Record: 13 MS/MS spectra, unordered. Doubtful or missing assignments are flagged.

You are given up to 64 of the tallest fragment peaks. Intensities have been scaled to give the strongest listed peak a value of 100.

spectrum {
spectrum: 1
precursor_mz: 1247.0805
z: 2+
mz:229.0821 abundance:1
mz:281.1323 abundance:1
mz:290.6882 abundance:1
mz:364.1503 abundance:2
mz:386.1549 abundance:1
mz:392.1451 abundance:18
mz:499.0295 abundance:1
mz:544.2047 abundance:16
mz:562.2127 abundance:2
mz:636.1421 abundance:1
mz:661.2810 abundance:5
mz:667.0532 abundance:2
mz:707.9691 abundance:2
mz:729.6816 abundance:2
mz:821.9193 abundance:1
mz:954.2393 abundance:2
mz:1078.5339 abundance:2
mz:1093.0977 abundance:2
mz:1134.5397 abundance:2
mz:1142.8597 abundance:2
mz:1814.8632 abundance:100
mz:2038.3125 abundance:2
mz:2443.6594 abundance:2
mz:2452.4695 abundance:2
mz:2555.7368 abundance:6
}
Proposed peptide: [Acetyl]-ADYSTVPPPSSGSAGGGGGGVVNDAFK [0.60]
Labelled peaks: 1134.5397: y13, 1814.8632: y21, 229.0821: b2, 392.1451: b3, 562.2127: b5-H2O, 661.2810: b6-H2O, 364.1503: a3

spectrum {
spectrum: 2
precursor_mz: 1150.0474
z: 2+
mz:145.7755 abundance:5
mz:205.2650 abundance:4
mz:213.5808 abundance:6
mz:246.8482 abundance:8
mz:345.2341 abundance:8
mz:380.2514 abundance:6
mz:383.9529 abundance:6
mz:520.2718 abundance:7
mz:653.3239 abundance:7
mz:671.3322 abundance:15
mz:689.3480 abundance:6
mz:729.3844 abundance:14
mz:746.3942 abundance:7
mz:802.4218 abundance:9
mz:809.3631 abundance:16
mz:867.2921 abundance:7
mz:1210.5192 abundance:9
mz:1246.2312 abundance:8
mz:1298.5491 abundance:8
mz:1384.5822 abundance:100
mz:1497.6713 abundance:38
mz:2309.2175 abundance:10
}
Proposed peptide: IISGSSGSLLSSGSQESDSSQSAK [0.90]
Modifications: none; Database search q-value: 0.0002
Labelled peaks: 520.2718: y5, 809.3631: y8, 1210.5192: y12, 1384.5822: y14, 1497.6713: y15, 689.3480: b8, 671.3322: b8-H2O

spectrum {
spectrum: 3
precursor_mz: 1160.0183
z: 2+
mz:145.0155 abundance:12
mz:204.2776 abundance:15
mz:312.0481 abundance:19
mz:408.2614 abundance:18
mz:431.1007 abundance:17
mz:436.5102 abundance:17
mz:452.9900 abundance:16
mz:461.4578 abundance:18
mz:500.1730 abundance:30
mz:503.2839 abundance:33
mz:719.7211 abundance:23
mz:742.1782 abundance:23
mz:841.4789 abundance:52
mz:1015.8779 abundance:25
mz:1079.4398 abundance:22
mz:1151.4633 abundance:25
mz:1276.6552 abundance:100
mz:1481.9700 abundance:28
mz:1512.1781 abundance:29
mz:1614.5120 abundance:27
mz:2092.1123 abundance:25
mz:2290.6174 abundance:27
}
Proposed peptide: YDEEYEDVSGSGFPQIEINK [0.60]
Labelled peaks: 503.2839: y4, 841.4789: y7, 1276.6552: y12

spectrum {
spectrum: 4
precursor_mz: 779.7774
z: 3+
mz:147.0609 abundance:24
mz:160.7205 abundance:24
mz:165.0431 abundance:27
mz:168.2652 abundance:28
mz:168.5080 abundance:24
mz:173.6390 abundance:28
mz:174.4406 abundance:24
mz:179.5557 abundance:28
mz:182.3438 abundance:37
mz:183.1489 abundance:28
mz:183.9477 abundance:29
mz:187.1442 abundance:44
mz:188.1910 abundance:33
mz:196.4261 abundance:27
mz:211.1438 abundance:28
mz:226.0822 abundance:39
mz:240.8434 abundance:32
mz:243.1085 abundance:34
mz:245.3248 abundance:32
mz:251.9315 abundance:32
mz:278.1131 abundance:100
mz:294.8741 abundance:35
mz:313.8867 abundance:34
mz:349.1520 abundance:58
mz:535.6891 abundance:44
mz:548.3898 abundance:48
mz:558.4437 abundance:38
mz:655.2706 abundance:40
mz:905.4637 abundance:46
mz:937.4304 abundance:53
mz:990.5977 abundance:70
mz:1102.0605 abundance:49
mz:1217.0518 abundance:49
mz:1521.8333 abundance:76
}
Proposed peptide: NQDPIIPVPLKGQDPLVPAPTK [0.60]
Labelled peaks: 990.5977: y19++, 243.1085: b2, 226.0822: b2-NH3

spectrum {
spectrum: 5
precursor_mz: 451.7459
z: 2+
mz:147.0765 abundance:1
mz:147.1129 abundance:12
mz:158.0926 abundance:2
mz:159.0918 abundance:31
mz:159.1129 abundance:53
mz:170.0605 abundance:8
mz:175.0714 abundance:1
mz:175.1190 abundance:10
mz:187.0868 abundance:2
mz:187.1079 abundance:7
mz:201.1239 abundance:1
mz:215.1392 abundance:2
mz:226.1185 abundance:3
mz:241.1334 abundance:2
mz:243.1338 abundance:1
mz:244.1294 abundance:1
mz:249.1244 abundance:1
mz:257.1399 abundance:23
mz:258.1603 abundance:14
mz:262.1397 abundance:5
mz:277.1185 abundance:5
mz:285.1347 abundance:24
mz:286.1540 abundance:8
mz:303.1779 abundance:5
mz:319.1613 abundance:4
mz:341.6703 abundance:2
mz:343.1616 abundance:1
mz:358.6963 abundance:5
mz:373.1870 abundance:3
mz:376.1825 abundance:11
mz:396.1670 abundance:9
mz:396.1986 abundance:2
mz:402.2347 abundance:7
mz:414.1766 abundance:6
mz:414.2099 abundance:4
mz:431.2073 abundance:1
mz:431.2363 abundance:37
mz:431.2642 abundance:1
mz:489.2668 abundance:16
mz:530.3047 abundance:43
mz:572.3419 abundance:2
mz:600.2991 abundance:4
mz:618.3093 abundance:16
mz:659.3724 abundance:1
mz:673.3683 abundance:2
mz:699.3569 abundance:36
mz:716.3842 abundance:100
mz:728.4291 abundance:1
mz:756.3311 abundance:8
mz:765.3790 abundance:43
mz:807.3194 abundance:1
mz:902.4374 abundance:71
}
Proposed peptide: SVWVQQR [0.99]
Modifications: none; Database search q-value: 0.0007
Labelled peaks: 175.1190: y1, 303.1779: y2, 431.2363: y3, 530.3047: y4, 716.3842: y5, 358.6963: y5++, 187.1079: b2, 373.1870: b3, 158.0926: y1-NH3, 286.1540: y2-NH3, 414.2099: y3-NH3, 257.1399: y4-NH3++, 699.3569: y5-NH3, 159.1129: a2, 159.0918: Imm-W

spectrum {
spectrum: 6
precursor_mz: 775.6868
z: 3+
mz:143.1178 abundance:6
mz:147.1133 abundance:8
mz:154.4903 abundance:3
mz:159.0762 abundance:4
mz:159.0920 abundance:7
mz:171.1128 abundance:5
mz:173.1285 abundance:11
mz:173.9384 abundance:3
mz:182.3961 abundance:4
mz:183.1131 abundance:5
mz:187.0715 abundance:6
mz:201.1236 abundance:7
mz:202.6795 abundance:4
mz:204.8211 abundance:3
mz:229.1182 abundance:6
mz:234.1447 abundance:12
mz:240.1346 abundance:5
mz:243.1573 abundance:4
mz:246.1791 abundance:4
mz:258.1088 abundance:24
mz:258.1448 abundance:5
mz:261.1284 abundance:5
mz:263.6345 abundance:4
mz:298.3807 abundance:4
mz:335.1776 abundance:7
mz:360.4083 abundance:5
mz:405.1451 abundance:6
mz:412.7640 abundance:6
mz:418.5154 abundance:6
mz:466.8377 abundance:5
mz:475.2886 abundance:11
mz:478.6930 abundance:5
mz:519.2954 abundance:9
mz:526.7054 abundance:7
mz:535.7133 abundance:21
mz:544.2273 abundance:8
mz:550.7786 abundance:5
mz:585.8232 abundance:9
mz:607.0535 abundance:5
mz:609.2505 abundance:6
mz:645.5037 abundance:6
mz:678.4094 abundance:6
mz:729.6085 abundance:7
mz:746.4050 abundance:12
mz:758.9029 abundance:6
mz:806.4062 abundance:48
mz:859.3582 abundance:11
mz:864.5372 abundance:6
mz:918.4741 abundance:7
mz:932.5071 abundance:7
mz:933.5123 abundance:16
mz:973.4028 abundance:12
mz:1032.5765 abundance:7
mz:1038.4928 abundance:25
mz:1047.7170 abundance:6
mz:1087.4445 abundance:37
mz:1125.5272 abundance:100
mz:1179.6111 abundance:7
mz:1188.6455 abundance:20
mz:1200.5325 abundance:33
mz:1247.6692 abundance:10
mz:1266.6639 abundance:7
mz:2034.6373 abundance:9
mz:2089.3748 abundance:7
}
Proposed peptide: ETHFDTQNNISTMSAEWVSK [0.90]
Modifications: none; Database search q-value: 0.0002
Labelled peaks: 147.1133: y1, 234.1447: y2, 519.2954: y4, 806.4062: y7, 1038.4928: y9, 1125.5272: y10, 859.3582: b7, 973.4028: b8, 1087.4445: b9, 544.2273: b9++, 1200.5325: b10, 478.6930: b8-NH3++, 535.7133: b9-NH3++, 159.0762: int SA, 173.1285: int IS-CO, 183.1131: int IS-H2O, 201.1236: int IS, 159.0920: Imm-W

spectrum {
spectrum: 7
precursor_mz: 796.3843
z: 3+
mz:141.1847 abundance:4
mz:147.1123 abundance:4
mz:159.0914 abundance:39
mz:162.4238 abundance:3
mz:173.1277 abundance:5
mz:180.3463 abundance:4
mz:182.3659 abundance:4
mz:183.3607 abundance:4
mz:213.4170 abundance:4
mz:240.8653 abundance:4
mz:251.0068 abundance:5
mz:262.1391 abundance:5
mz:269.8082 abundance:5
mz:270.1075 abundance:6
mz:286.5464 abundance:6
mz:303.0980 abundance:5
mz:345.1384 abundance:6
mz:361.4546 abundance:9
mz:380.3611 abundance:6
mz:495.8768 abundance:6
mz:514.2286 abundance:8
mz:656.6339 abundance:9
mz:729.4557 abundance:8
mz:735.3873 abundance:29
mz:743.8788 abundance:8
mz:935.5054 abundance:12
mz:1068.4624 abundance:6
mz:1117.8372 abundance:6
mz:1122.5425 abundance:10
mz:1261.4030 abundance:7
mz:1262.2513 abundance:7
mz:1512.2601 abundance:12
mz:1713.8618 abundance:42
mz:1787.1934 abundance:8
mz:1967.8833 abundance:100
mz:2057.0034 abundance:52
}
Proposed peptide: GSWDDLVEGHNELSISTLTADK [0.90]
Modifications: none; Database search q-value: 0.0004
Labelled peaks: 147.1123: y1, 262.1391: y2, 735.3873: y7, 935.5054: y9, 1713.8618: y16, 2057.0034: y19, 159.0914: Imm-W

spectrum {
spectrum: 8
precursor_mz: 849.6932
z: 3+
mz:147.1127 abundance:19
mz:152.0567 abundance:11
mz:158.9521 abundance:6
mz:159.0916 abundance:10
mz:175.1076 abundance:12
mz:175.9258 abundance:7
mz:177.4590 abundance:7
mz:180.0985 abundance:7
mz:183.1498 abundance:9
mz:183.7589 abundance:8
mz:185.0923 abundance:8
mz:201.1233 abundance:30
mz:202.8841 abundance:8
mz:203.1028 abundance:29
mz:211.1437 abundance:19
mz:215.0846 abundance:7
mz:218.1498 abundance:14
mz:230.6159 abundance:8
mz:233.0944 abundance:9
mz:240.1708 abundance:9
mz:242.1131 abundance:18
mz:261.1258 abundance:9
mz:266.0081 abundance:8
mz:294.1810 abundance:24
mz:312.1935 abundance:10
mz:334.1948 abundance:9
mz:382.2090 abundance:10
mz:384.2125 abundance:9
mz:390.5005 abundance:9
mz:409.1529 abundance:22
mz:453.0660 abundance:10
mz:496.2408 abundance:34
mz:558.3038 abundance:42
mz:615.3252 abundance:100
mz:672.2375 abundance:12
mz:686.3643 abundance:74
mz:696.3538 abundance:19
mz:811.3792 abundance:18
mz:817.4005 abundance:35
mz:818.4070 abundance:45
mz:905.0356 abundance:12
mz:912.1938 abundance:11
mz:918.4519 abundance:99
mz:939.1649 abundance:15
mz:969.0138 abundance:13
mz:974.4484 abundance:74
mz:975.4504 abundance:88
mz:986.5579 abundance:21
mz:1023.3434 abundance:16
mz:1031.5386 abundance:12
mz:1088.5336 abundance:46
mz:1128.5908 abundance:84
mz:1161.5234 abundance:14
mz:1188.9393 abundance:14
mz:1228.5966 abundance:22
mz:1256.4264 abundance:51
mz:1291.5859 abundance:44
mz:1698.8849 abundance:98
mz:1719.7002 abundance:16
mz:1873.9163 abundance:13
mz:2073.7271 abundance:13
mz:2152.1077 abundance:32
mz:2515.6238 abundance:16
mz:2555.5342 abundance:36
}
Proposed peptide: MTEEFDEDSGDYPLTMAGPQWK [0.90]
Modifications: none; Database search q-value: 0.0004
Labelled peaks: 147.1127: y1, 558.3038: y4, 615.3252: y5, 686.3643: y6, 817.4005: y7, 918.4519: y8, 1031.5386: y9, 1128.5908: y10, 233.0944: b2, 1256.4264: b11, 215.0846: b2-H2O, 294.1810: int PLT-H2O, 312.1935: int PLT, 159.0916: Imm-W

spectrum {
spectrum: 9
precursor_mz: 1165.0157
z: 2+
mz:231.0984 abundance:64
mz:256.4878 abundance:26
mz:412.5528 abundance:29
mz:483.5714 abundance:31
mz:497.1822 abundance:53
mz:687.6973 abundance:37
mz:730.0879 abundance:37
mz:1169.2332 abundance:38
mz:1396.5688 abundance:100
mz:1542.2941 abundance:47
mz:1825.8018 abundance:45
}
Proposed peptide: TEIIEEAFPGMFMDTPEDEK [0.60]
Labelled peaks: 1396.5688: y12, 231.0984: b2

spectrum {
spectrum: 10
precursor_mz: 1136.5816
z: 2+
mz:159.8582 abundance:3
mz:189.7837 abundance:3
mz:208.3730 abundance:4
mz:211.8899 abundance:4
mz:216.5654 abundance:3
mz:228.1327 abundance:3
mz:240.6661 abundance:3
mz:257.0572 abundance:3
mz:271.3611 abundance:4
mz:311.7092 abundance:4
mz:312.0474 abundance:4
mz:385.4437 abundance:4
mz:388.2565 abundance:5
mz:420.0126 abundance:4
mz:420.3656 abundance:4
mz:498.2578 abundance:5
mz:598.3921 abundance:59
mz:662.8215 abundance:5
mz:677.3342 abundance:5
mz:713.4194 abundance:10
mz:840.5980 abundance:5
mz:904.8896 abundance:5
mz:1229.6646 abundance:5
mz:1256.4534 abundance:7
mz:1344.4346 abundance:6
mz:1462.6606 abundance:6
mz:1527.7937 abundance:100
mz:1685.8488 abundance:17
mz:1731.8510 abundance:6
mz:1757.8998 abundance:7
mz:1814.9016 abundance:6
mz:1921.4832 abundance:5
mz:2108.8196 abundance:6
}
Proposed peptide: ESVSLAGTPSDETLATDPLGLAK [0.60]
Labelled peaks: 388.2565: y4, 598.3921: y6, 713.4194: y7, 1527.7937: y15, 1685.8488: y17, 498.2578: b5-H2O

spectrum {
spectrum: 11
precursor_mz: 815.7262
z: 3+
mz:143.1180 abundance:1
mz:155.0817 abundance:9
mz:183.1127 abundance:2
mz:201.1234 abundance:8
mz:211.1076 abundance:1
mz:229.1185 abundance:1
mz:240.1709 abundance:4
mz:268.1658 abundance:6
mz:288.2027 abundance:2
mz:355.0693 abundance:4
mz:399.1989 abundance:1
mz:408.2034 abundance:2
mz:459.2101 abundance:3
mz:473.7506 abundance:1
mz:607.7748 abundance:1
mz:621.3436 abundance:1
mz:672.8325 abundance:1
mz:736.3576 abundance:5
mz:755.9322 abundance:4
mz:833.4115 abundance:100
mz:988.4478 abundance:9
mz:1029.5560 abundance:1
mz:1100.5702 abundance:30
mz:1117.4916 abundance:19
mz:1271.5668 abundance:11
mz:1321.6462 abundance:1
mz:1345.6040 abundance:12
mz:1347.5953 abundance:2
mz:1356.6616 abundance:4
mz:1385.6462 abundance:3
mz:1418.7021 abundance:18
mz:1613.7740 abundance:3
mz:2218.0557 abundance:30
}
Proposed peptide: EVPGADRYQEAEPGIPGSTTSQR [0.60]
Labelled peaks: 736.3576: y7, 833.4115: y8, 473.7506: y9++, 1100.5702: y11, 229.1185: b2, 1345.6040: b12, 408.2034: y8-H2O++, 211.1076: b2-H2O, 201.1234: a2, 155.0817: int PG, 268.1658: int PGI

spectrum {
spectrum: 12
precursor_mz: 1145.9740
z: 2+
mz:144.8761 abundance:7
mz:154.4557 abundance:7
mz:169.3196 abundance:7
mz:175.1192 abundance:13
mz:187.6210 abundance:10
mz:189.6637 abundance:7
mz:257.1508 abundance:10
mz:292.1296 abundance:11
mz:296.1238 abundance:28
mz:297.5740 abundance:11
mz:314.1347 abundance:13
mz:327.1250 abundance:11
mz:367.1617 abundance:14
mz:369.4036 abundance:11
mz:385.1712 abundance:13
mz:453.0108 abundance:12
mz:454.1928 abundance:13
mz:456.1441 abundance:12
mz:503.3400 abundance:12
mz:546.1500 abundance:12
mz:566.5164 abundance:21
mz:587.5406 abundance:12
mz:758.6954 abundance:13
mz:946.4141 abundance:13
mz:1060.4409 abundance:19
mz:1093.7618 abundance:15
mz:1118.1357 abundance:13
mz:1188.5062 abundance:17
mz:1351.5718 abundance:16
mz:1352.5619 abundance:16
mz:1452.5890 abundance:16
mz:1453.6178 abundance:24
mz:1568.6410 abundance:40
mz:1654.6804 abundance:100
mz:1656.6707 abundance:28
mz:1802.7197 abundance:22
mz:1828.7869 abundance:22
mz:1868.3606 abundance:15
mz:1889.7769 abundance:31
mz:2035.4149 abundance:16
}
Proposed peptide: ETTASFSDTYQDYEEYWR [0.90]
Modifications: none; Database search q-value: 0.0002
Labelled peaks: 175.1192: y1, 1060.4409: y7, 1188.5062: y8, 1351.5718: y9, 1452.5890: y10, 1654.6804: y12, 314.1347: b3-H2O, 385.1712: b4-H2O

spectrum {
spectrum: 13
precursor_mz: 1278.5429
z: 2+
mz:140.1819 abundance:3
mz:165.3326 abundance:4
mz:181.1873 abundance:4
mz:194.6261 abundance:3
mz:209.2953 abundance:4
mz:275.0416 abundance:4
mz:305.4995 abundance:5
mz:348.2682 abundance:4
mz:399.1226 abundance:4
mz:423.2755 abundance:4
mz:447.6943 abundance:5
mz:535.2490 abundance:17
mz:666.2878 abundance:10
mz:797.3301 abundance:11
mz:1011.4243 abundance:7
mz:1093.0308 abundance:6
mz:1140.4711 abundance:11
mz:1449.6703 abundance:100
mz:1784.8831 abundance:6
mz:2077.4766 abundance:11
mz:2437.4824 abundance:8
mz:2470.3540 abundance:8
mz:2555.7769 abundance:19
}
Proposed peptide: GTSLMEDDEEPIVEDVMMSSEGR [0.90]
Modifications: none; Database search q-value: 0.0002
Labelled peaks: 535.2490: y5, 666.2878: y6, 797.3301: y7, 1011.4243: y9, 1140.4711: y10, 1449.6703: y13

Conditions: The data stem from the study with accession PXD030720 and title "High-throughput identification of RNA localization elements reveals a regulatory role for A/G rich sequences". Organism(s): Mus musculus. Cleavage enzyme: trypsin. Tandem mass spectra were obtained on Q Exactive HF. Multiply charged fragments may be listed at their singly charged m/z, since the data were charge-deconvoluted.